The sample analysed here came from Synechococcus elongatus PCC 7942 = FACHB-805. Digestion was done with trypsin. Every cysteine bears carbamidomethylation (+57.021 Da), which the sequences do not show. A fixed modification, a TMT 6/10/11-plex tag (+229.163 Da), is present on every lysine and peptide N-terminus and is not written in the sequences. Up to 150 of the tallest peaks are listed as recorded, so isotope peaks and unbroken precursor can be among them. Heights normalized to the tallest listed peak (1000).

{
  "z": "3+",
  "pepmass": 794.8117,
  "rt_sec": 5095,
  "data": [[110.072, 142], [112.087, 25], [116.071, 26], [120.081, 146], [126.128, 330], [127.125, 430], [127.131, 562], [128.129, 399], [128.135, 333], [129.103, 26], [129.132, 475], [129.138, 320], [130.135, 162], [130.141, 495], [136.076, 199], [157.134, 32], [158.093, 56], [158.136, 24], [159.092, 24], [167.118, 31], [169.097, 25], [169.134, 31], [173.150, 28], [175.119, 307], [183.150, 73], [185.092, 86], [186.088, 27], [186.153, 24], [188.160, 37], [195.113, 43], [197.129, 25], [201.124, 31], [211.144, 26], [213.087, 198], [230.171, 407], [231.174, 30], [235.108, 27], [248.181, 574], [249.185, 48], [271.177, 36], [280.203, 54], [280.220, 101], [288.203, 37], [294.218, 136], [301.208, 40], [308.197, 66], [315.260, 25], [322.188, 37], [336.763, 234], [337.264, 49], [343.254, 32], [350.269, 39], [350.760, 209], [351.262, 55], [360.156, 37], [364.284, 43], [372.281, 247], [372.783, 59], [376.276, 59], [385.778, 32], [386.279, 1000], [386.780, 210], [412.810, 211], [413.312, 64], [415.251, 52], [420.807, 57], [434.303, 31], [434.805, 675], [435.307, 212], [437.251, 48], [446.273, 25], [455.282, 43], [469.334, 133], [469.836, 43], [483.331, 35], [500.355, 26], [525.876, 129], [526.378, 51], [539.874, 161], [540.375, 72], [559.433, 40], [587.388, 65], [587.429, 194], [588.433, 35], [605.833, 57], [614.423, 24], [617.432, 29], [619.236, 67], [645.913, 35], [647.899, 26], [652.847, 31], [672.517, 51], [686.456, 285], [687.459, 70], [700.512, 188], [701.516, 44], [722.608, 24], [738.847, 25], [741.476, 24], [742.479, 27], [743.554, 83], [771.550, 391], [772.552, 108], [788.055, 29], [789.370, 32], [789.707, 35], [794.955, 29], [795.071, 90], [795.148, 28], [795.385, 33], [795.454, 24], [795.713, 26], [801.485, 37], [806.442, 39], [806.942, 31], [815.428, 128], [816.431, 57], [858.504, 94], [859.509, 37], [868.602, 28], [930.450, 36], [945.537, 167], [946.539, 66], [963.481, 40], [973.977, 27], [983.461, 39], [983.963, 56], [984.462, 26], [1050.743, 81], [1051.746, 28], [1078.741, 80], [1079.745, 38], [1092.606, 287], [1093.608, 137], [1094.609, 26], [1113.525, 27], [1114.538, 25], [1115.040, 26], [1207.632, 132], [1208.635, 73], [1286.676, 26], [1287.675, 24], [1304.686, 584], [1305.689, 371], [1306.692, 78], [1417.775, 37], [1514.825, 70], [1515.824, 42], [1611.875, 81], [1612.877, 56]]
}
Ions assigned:
| m/z | ion |
|---|---|
| 175.119 | y_1 +R |
| 288.203 | y_2 +L |
| 500.355 | y_4 +LV |
| 587.388 | y_5 +S |
| 686.456 | y_6 +V |
| 801.485 | y_7 +D |
| 858.504 | y_8 +G |
| 945.537 | y_9 +S |
| 1092.606 | y_10 +F |
| 1207.632 | y_11 +D |
| 1304.686 | y_12 +P |
| 652.847 | y_12²⁺ |
| 1417.775 | y_13 +I |
| 1514.825 | y_14 +P |
| 1611.875 | y_15 +P |
| 806.442 | y_15²⁺ |
| 587.429 | b_1 +K |
| 294.218 | b_1²⁺ |
| 700.512 | b_2 +L |
| 350.760 | b_2²⁺ |
| 771.550 | b_3 +A |
| 386.279 | b_3²⁺ |
| 868.602 | b_4 +P |
| 434.805 | b_4²⁺ |
| 483.331 | b_5²⁺ +P |
| 1078.741 | b_6 +I |
| 539.874 | b_6²⁺ |
| 645.913 | b_8²⁺ +PD |
| 158.093 | y_1-NH3 |
| 271.177 | y_2-NH3 |
| 1286.676 | y_12-H2O |
| 559.433 | a_1 |
| 672.517 | a_2 |
| 743.554 | a_3 |
| 1050.743 | a_6 |
| 167.118 | PP-CO internal |
| 169.097 | AP internal |
| 183.150 | PI-CO internal |
| 185.092 | PD-CO internal |
| 195.113 | PP internal |
| 201.124 | SL internal |
| 211.144 | PI internal |
| 213.087 | PD internal |
| 235.108 | FS internal |
| 308.197 | PPI internal |
| 360.156 | PDF internal |
| 619.236 | PDFSGD internal |
| 112.087 | immonium R-NH3 |
| 120.081 | immonium F |
| 230.171 | cleaved tag |
| 126.128 | reporter |
| 127.125 | reporter |
| 127.131 | reporter |
| 128.129 | reporter |
| 128.135 | reporter |
| 129.132 | reporter |
| 129.138 | reporter |
| 130.135 | reporter |
| 130.141 | reporter |
| 231.174 | cleaved tag+i |
| 351.262 | b_2²⁺+i |
| 386.780 | b_3²⁺+i |
| 435.307 | b_4²⁺+i |
| 540.375 | b_6²⁺+i |
| 588.433 | b_1+i |
| 687.459 | y_6+i |
| 701.516 | b_2+i |
| 772.552 | b_3+i |
| 806.942 | y_15²⁺+i |
| 859.509 | y_8+i |
| 946.539 | y_9+i |
| 1051.746 | a_6+i |
| 1079.745 | b_6+i |
| 1093.608 | y_10+i |
| 1094.609 | y_10+2i |
| 1208.635 | y_11+i |
| 1287.675 | y_12-H2O+i |
| 1305.689 | y_12+i |
| 1306.692 | y_12+2i |
| 1515.824 | y_14+i |
| 1612.877 | y_15+i |
Interpretation: KLAPPIPDFSGDVSLVLR (confidence 99%)
Chemical formula: C105[13C]8H186N24[15N]2O29; Calculated monoisotopic mass: 2381.4088 Da; Precursor error: +1.9 ppm; Matched intensity: 75%; Backbone bonds with an ion: 16 of 17; Protein's organism: Synechococcus elongatus; Observed mass: 2381.413 Da